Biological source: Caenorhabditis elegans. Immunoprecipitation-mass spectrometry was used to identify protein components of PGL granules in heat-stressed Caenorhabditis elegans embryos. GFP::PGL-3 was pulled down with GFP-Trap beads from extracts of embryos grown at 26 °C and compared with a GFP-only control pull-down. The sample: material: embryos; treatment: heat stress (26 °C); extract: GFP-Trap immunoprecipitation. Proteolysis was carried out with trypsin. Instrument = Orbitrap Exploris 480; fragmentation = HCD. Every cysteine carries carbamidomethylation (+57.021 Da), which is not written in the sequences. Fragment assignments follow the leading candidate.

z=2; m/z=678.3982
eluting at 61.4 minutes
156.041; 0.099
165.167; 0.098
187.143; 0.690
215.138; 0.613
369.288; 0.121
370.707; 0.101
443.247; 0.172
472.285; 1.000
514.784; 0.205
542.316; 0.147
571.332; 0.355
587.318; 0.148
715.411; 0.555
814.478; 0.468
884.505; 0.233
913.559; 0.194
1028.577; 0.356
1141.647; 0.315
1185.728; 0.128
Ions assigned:
y4: 472.285
y5: 587.318
y6: 715.411
y7: 814.478
y8: 913.559
y9: 1028.577
y9^2+: 514.784
y10: 1141.647
y10^2+: 571.332
b2: 215.138
b4: 443.247
b5: 542.316
b8: 884.505
a2: 187.143
Sequence: TLLDVVKDPISR
ID confidence: 99%
Not ruled out: none found
Modifications: none; Theoretical neutral mass: 1354.7820 Da; Matched intensity: 91%; Cleavages seen: 7 of 11